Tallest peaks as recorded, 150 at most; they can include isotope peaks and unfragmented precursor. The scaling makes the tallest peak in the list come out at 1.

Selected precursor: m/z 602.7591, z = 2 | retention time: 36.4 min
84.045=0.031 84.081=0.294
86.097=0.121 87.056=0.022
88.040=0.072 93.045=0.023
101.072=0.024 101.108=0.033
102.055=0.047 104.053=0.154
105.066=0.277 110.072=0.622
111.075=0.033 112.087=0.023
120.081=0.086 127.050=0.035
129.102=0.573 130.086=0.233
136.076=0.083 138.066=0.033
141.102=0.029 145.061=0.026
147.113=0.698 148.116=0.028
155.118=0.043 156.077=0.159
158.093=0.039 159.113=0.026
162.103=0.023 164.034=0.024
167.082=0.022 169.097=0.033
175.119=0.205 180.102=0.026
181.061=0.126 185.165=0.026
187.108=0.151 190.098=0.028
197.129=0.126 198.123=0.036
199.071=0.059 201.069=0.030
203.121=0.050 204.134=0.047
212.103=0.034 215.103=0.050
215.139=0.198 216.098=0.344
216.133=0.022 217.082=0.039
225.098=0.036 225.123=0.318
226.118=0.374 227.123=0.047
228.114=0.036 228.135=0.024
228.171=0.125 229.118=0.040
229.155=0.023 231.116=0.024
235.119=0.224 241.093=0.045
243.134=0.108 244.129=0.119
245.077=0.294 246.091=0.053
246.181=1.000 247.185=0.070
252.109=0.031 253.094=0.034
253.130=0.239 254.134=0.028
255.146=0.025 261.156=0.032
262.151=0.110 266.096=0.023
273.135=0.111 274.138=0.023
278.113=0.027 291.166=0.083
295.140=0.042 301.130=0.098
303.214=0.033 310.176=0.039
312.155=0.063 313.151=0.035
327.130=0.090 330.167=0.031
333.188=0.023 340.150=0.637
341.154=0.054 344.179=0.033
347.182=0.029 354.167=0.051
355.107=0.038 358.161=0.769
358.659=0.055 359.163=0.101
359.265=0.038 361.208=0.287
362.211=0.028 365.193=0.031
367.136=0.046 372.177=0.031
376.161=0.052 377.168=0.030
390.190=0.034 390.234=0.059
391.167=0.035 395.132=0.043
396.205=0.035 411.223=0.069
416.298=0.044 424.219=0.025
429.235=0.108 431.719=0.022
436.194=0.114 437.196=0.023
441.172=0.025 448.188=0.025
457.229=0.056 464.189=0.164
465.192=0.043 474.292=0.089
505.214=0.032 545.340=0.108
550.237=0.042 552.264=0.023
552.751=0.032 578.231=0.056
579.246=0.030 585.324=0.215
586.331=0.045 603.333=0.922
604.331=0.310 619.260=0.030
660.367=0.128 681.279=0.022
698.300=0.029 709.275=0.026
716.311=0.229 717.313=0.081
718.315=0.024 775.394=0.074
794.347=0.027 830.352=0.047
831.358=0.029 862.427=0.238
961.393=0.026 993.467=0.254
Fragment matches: 87.056 is Imm-N, 88.040 is Imm-D, 104.053 is Imm-M, 110.072 is Imm-H, 111.075 is Imm-H iso1, 127.050 is b2-H2O, 138.066 is y1-H2O, 145.061 is b2, 156.077 is y1, 216.133 is a3, 226.118 is b3-H2O, 227.123 is b3-H2O iso1, 235.119 is y2-H2O, 244.129 is b3, 253.130 is y2, 254.134 is y2 iso1, 301.130 is y5-H2O++, 372.177 is y3-H2O, 390.190 is y3, 505.214 is y4, 619.260 is y5, 698.300 is y6-H2O, 716.311 is y6, 717.313 is y6 iso1, 718.315 is y6 iso2, 830.352 is y7, 831.358 is y7 iso1, 961.393 is y8
Hits: {"GSVMNPNDHPH": 0.95}
Mods: none | Monoisotopic mass: 1203.5091 Da | Matched intensity: 18% | Species: Staphylococcus aureus | Specificity: one end was not made by the enzyme | Order not fixed by the main ion series: G1-S2

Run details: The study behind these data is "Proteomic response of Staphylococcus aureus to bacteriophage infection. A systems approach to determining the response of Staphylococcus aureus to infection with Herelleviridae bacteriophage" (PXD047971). Sample species: Staphylococcus aureus. Experimental condition: strain: SA191REV (sequence type 239); material: cells; medium: LB. Enzymatic digestion was performed using trypsin. The experiment used Q Exactive HF as its mass spectrometer.